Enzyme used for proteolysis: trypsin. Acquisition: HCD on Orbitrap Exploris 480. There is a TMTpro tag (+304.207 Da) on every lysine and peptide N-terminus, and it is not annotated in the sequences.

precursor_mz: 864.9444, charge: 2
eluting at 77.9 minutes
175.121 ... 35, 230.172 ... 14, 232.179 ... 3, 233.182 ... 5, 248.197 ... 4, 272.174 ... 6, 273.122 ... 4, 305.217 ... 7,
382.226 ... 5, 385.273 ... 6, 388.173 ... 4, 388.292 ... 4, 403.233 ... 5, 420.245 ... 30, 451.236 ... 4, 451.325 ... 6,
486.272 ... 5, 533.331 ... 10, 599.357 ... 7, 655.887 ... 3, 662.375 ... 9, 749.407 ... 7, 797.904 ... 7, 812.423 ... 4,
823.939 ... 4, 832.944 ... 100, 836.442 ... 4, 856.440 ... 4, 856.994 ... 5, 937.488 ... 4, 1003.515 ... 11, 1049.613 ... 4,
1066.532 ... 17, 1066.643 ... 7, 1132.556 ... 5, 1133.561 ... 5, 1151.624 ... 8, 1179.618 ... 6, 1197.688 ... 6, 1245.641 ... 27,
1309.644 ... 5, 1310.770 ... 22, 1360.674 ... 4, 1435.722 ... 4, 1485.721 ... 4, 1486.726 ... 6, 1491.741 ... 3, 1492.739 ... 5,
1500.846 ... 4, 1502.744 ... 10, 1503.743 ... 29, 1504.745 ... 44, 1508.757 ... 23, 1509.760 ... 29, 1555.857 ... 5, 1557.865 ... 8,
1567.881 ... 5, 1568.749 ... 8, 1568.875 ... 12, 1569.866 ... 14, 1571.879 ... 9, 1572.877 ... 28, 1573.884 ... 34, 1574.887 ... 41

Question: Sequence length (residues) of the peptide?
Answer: 12 residues long.

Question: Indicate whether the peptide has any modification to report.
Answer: Modified: yes (oxidation on M9).

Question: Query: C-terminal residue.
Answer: R = arginine.

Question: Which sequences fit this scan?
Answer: DIESSTEIM[Oxidation]LDR
Match confidence: high, 99%

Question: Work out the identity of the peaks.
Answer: 175.121 [y1], 273.122 [y2-NH3], 305.217 [tag ion], 403.233 [y3], 420.245 [b1], 486.272 [y4-CH4SO], 533.331 [b2], 599.357 [y5-CH4SO], 662.375 [b3], 749.407 [b4], 832.944 [p-CH4SO^2+], 836.442 [b5], 937.488 [b6], 1003.515 [y9-CH4SO], 1066.532 [b7], 1132.556 [y10-CH4SO], 1133.561 [y10-CH4SO iso1], 1151.624 [a8], 1179.618 [b8], 1245.641 [y11-CH4SO], 1309.644 [y11]

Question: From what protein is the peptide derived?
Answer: Diacylglycerol kinase beta (Dgkb, Q6NS52), residues 548 to 559.